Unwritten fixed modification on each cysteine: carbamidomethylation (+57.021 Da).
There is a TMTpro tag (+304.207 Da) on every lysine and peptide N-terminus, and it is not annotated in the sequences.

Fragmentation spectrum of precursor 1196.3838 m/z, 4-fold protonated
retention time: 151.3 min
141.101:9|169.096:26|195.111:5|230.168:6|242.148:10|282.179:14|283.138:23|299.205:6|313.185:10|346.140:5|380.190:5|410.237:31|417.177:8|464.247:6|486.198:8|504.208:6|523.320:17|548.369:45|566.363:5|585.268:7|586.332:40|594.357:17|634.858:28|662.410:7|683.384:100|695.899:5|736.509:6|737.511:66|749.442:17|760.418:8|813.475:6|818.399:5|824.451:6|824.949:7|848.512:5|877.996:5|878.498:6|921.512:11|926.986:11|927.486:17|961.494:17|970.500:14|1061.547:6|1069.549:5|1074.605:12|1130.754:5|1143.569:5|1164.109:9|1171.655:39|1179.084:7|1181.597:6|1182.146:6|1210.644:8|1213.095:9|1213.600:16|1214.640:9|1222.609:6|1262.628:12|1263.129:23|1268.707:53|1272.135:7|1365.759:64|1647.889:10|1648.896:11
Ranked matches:
  KPS[Phospho]LLYEGFESPTM[Oxidation]ASVPALQLAPANPPPPEVSNPK	moderate, 80%
  something unlisted	very weak, 20%
What each peak is:
PA-CO internal	141.10
PA internal	169.10
PP internal	195.11
LQ internal	242.15
PAL internal	282.18
PAN internal	283.14
ALQ internal	313.19
PTM[Oxidation] internal	346.14
PANP internal	380.19
PALQ internal	410.24
PTM[Oxidation]A internal	417.18
PTM[Oxidation]AS internal	504.21
PALQL internal	523.32
y2	548.37
y8(2+)	586.33
PALQLA internal	594.36
y9(2+)	634.86
y3	662.41
y10(2+)	683.38
b6(2+)	695.90
b1	737.51
y4	749.44
b7(2+)	760.42
b9-H3PO4(2+)	813.48
y13(2+)	824.45
y13(2+) 13C	824.95
y5	848.51
b10-H3PO4(2+)	878.00
b10-H3PO4(2+) 13C	878.50
b11-H3PO4(2+)	921.51
b10(2+)	926.99
b10(2+) 13C	927.49
b11-H2O(2+)	961.49
b11(2+)	970.50
b13(2+)	1069.55
y7	1074.61
y8	1171.66
b16-H2O(2+)	1213.10
b16-H2O(2+) 13C	1213.60
b17-H2O(2+)	1262.63
b17-NH3(2+)	1263.13
y9	1268.71
y10	1365.76
y13	1647.89
y13 13C	1648.90

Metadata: Recorded for this sample: fraction: 6. The peptides come from proteins digested with trypsin. Fragmentation was done with HCD.